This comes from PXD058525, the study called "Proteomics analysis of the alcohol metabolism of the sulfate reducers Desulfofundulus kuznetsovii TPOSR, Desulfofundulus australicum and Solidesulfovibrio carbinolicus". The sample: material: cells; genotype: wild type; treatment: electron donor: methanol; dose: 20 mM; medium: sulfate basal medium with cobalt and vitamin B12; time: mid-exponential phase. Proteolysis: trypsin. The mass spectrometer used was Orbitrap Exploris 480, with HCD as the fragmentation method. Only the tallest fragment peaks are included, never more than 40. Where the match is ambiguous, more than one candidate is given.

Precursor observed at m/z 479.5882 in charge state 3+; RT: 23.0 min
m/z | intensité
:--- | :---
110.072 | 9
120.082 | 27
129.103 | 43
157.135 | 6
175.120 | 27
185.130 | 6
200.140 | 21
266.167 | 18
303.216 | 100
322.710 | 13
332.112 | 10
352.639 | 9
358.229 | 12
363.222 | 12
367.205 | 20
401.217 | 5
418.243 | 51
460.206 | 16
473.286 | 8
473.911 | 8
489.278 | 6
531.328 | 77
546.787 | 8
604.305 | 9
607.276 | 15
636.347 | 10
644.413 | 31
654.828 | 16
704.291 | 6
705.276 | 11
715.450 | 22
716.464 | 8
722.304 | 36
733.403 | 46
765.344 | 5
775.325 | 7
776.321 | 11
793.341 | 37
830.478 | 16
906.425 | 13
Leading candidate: KTDDFDALIDKR
Certainty: secure
Modified residues: none
Monoisotopic mass: 1435.7307 Da
Matched intensity: 77%
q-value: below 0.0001
Protein match: ATPase (C3Y92_05965, A0A4P6HI36)
Neutral mass: 1435.743 Da
Residues whose order the peaks leave open: none
Assignments: {"imm(F)": 120.08, "internal-AL-CO": 157.14, "y1": 175.12, "internal-AL": 185.13, "y4++": 266.17, "y2": 303.22, "y5++": 322.71, "internal-TDD": 332.11, "y6++": 358.23, "y3-NH3": 401.22, "y3": 418.24, "b4": 460.21, "precursor-NH3+++": 473.91, "y8++": 489.28, "y4": 531.33, "y9++": 546.79, "y10++": 604.31, "b5": 607.28, "y5": 644.41, "y11++": 654.83, "b6-H2O": 704.29, "b6-NH3": 705.28, "y6": 715.45, "b6": 722.30, "a7": 765.34, "b7-H2O": 775.33, "b7-NH3": 776.32, "b7": 793.34, "y7": 830.48, "b8": 906.43}